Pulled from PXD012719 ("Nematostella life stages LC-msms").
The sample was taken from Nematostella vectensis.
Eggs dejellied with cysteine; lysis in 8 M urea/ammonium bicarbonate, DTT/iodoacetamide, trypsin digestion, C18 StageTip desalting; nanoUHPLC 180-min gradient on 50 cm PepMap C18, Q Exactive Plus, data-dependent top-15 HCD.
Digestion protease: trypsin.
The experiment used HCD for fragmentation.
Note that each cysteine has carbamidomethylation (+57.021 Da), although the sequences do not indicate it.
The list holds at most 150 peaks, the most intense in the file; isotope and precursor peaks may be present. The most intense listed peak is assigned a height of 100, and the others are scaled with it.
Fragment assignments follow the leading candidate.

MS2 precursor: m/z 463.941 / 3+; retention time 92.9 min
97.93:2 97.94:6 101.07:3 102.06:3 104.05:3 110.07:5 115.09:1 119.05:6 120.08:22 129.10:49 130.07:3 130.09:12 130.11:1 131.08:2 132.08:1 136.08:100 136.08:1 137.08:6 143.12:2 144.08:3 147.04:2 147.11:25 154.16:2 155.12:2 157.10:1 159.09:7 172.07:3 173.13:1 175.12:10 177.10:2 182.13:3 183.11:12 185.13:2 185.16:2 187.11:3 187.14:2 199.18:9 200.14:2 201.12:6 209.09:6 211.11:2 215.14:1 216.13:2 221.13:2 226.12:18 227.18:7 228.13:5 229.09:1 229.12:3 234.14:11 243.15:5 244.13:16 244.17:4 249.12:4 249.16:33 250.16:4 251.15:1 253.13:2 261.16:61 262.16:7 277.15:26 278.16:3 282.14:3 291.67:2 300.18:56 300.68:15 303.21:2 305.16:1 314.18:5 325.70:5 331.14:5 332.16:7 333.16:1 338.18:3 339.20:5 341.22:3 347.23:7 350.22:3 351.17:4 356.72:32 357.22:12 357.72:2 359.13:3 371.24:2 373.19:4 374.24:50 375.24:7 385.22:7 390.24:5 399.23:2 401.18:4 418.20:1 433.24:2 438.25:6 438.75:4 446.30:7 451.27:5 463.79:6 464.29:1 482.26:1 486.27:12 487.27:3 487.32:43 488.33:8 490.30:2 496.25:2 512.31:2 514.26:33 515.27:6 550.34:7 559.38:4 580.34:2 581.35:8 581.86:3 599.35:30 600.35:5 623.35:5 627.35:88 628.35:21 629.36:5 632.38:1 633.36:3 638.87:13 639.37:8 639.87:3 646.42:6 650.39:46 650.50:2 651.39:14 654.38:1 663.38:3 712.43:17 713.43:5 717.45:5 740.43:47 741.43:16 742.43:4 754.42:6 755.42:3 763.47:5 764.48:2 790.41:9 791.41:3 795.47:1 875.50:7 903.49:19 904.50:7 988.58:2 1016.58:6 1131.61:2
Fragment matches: 102.06: Imm-E | 129.10: y1-H2O | 130.09: y1-NH3 | 130.11: y1-H2O isotope | 131.08: y2++ | 136.08: Imm-Y | 137.08: Imm-Y isotope | 147.11: y1 | 199.18: internal LL-CO | 200.14: internal LN-CO | 201.12: a2 | 211.11: b2-H2O | 227.18: internal LL | 228.13: internal LN | 229.12: b2 | 243.15: y2-H2O | 244.13: y2-NH3 | 244.17: y4++ | 249.12: b4-NH3++ | 249.16: internal LY-CO | 250.16: internal LY-CO isotope | 261.16: y2 | 262.16: y2 isotope | 277.15: internal LY | 278.16: internal LY isotope | 314.18: b5++ | 325.70: y5++ | 341.22: internal LLN | 374.24: y3 | 375.24: y3 isotope | 385.22: b3 | 390.24: internal LLY | 399.23: internal REL | 401.18: internal DRE | 486.27: a4 | 487.27: a4 isotope | 487.32: y4 | 488.33: y4 isotope | 496.25: b4-H2O | 514.26: b4 | 515.27: b4 isotope | 581.35: y9++ | 599.35: a5 | 600.35: a5 isotope | 627.35: b5 | 628.35: b5 isotope | 629.36: b5 2nd isotope | 633.36: y5-NH3 | 638.87: y10++ | 639.37: y10++ isotope | 639.87: y10++ 2nd isotope | 650.39: y5 | 651.39: y5 isotope | 712.43: a6 | 740.43: b6 | 741.43: b6 isotope | 742.43: b6 2nd isotope | 763.47: y6 | 764.48: y6 isotope | 875.50: a7 | 903.49: b7 | 904.50: b7 isotope | 988.58: a8 | 1016.58: b8
Call: IDRELLYLLNK (very strong, 99%)
Modified residues: none
Elemental formula: C64H108N16O18
Calculated monoisotopic mass: 1388.8028 Da
Share of listed intensity explained: 69%
Bonds covered: 10 of 10
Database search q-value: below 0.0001
From protein: Hypoxia up-regulated protein 1 (NEMVEDRAFT_v1g172038, A7SM46)